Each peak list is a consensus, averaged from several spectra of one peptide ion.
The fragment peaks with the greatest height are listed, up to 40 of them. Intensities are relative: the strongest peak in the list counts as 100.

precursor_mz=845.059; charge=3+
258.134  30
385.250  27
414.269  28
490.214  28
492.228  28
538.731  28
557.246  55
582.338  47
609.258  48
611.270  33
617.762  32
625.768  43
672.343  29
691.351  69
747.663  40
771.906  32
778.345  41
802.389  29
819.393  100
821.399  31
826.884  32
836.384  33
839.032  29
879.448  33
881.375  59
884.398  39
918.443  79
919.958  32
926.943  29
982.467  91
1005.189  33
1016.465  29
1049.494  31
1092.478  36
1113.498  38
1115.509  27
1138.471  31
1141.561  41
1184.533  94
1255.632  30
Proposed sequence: QFPYMVDPNTGVAMYESDDIIK (90%)
Chemical formula: C113H169N25O37S2; Calculated monoisotopic mass: 2532.1553 Da; Cleavages seen: 8 of 21; Order not fixed by the main ion series: Q1-V6, T10-V12, E16-K22
Assignments: 557.246 [y9²⁺]; 672.343 [y6-H2O]; 778.345 [y14²⁺]; 802.389 [y7-NH3]; 819.393 [y7]; 826.884 [y15²⁺]; 839.032 [parent-H2O³⁺]; 881.375 [b7]; 884.398 [y16²⁺]; 982.467 [y8]; 1092.478 [b9]; 1113.498 [y9]; 1184.533 [y10]

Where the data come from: The sample was sourced from Zea mays. The fragments were produced by CID.